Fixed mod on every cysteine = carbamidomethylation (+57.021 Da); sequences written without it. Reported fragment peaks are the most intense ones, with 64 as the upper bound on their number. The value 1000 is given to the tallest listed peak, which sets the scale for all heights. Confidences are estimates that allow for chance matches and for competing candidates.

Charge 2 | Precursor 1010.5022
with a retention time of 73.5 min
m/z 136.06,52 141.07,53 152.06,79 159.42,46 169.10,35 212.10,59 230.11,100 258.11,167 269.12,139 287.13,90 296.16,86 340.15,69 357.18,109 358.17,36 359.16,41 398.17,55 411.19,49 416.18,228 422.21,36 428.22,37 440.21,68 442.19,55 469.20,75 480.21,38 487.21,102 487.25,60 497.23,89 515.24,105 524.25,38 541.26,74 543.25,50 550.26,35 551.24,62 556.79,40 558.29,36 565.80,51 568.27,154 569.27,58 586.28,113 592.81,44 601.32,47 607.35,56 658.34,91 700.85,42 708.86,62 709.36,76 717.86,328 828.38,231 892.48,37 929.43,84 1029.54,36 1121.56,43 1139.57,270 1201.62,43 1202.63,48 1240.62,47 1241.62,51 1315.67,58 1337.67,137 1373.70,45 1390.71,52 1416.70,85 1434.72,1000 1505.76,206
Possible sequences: {"GTQEVAPPTPLTPTSHTANT": "near certain, 99%"}
Elemental formula: C86H138N24O32 | Calculated mass: 2018.9909 Da | Precursor mass error: -0.5 ppm | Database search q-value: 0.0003 | Observed mass: 2018.990 Da
Peak assignments:
mz,ion
543.25,y5
828.38,y8 +PTS
929.43,y9 +T
1139.57,y11 +PL
1240.62,y12 +T
1337.67,y13 +P
1434.72,y14 +P
717.86,y14 2+
1505.76,y15 +A
287.13,b3 +GTQ
416.18,b4 +E
515.24,b5 +V
586.28,b6 +A
1121.56,y11-H2O
1416.70,y14-H2O
708.86,y14-H2O 2+
141.07,b2-H2O
269.12,b3-H2O
398.17,b4-H2O
497.23,b5-H2O
568.27,b6-H2O
1373.70,b14-NH3
487.25,a5
558.29,a6
169.10,internal-AP
212.10,internal-TQ-H2O
230.11,internal-TQ
258.11,internal-QE
296.16,internal-PPT
357.18,internal-QEV
359.16,internal-TQE
428.22,internal-QEVA
524.25,internal-PTSHT
607.35,internal-PPTPLT
709.36,y14-H2O 2+ M+1
1241.62,y12 M+1

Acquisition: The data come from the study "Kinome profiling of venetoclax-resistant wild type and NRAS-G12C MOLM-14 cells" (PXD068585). The material is from Homo sapiens. The sample: strain: MOLM-14; material: cells; genotype: NRAS G12C; extract: multiplexed kinase inhibitor bead enrichment. The sample was digested using trypsin. Recorded with HCD fragmentation (instrument: Q Exactive HF).